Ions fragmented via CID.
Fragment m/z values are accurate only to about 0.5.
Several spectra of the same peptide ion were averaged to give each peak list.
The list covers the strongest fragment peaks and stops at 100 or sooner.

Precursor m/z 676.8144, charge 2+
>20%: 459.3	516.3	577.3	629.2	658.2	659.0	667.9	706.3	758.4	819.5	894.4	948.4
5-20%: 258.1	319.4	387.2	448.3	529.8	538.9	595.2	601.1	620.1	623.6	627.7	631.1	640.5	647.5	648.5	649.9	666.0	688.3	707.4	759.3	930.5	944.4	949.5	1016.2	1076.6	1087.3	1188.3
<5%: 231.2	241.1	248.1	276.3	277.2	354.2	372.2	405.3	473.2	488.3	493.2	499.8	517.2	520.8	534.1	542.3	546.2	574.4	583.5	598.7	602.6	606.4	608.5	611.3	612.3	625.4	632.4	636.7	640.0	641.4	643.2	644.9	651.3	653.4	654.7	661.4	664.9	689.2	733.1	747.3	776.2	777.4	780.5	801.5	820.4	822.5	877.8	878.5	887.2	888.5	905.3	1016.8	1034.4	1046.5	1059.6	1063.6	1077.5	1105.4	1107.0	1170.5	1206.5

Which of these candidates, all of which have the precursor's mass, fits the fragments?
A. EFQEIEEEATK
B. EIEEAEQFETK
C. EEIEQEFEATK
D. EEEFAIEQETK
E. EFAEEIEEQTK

A fits best.

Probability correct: 0.99
Peaks accounted for: [(231.2, "y2-NH3+"), (277.2, "b2+"), (387.2, "b3-H2O+"), (448.3, "y4+"), (516.3, "b4-H2O+"), (529.8, "y9-H2O++"), (538.9, "y9++"), (577.3, "y5+"), (647.5, "b5+"), (667.9, "prec-H2O++"), (688.3, "y6-H2O+"), (689.2, "y6-H2O+ isotope"), (706.3, "y6+"), (707.4, "y6+ isotope"), (758.4, "b6-H2O+"), (801.5, "y7-H2O+"), (819.5, "y7+"), (820.4, "y7+ isotope"), (930.5, "y8-H2O+"), (948.4, "y8+"), (949.5, "y8+ isotope"), (1034.4, "b8+"), (1059.6, "y9-NH3+"), (1076.6, "y9+"), (1206.5, "b10+")]